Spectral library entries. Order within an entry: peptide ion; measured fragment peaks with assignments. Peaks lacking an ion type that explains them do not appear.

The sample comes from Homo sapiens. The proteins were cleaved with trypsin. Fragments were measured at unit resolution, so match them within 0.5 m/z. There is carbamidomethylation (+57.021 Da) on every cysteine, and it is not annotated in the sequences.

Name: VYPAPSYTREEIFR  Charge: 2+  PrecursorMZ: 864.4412
(263.08 34) "b2"
(435.24 175) "y3"
(436.30 33) "y3 M+1"
(546.31 36) "y4-H2O"
(564.46 133) "y4"
(565.37 37) "y4 M+1"
(649.50 178) "y10 2+"
(693.43 97) "y5"
(733.57 999) "y12 2+"
(815.15 223) "y13 2+"
(855.71 259) "precursor-H2O 2+"
(1096.57 38) "y8-NH3"
(1164.59 68) "b10"
(1183.63 27) "y9-NH3"
(1280.63 238) "y10-NH3"
(1281.72 98) "y10-NH3 M+1"
(1293.66 142) "b11"
(1294.58 117) "b11 M+1"
(1351.77 56) "y11-NH3"
(1368.67 31) "y11"
(1465.69 55) "y12"
(1553.69 87) "b13"
(1554.64 42) "b13 M+1"
Conf.: 99%